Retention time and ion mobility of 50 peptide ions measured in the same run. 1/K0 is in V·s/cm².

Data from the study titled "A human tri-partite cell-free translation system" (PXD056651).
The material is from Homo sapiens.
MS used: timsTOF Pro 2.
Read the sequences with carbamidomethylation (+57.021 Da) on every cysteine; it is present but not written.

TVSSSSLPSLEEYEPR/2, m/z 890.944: 71.1 min, 1/K0 1.074
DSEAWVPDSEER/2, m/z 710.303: 46.7 min, 1/K0 0.952
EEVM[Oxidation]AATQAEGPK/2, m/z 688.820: 20.1 min, 1/K0 0.947
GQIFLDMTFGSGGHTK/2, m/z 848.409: 75.0 min, 1/K0 1.126
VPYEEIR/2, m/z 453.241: 32.7 min, 1/K0 0.820
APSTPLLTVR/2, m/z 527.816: 56.9 min, 1/K0 0.822
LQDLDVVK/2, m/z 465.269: 45.6 min, 1/K0 0.801
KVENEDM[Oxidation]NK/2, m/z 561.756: 2.2 min, 1/K0 0.832
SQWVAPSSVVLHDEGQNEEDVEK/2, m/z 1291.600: 63.1 min, 1/K0 1.262
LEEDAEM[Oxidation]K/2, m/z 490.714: 10.6 min, 1/K0 0.811
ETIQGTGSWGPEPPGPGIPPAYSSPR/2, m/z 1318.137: 78.5 min, 1/K0 1.277
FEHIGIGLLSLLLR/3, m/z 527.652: 104.8 min, 1/K0 0.787
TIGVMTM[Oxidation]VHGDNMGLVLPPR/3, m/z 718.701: 80.4 min, 1/K0 0.959
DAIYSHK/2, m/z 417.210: 11.3 min, 1/K0 0.738
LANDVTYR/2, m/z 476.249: 23.6 min, 1/K0 0.797
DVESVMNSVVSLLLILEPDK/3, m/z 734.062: 107.6 min, 1/K0 0.944
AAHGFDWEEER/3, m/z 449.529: 37.8 min, 1/K0 0.737
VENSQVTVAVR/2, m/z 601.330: 32.3 min, 1/K0 0.887
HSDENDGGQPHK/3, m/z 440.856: 1.3 min, 1/K0 0.743
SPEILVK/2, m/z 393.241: 37.1 min, 1/K0 0.746
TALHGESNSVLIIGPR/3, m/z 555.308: 57.7 min, 1/K0 0.859
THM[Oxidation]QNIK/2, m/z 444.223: 3.9 min, 1/K0 0.765
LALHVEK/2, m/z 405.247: 24.6 min, 1/K0 0.789
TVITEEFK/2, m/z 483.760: 45.3 min, 1/K0 0.828
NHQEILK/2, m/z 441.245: 11.4 min, 1/K0 0.808
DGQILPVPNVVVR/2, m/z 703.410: 88.4 min, 1/K0 0.940
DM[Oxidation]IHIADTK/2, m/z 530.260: 23.5 min, 1/K0 0.864
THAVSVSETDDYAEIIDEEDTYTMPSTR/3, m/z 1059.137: 78.3 min, 1/K0 1.047
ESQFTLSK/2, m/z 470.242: 32.2 min, 1/K0 0.804
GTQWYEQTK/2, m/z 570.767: 29.4 min, 1/K0 0.883
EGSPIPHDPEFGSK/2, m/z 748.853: 42.0 min, 1/K0 0.979
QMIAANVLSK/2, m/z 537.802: 53.7 min, 1/K0 0.880
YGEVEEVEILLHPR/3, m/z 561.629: 84.4 min, 1/K0 0.842
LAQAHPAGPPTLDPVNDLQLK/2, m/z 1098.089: 73.9 min, 1/K0 1.204
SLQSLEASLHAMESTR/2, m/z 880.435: 75.6 min, 1/K0 1.122
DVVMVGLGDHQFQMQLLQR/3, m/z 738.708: 94.3 min, 1/K0 0.967
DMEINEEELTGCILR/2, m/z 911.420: 89.7 min, 1/K0 1.089
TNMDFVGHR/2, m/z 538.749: 28.6 min, 1/K0 0.844
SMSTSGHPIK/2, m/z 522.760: 10.4 min, 1/K0 0.839
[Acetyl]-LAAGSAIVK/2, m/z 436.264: 57.8 min, 1/K0 0.780
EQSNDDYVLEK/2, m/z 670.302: 32.2 min, 1/K0 0.932
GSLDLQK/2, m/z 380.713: 3.8 min, 1/K0 0.698
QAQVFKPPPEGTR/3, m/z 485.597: 30.5 min, 1/K0 0.846
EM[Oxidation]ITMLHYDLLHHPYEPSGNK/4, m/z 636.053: 65.6 min, 1/K0 0.906
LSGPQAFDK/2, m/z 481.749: 33.3 min, 1/K0 0.790
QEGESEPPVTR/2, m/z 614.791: 18.2 min, 1/K0 0.890
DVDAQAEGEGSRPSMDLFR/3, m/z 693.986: 62.8 min, 1/K0 0.866
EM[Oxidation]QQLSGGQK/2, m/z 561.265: 9.5 min, 1/K0 0.854
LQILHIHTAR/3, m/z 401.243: 38.5 min, 1/K0 0.739
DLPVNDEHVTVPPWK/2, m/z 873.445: 73.5 min, 1/K0 1.101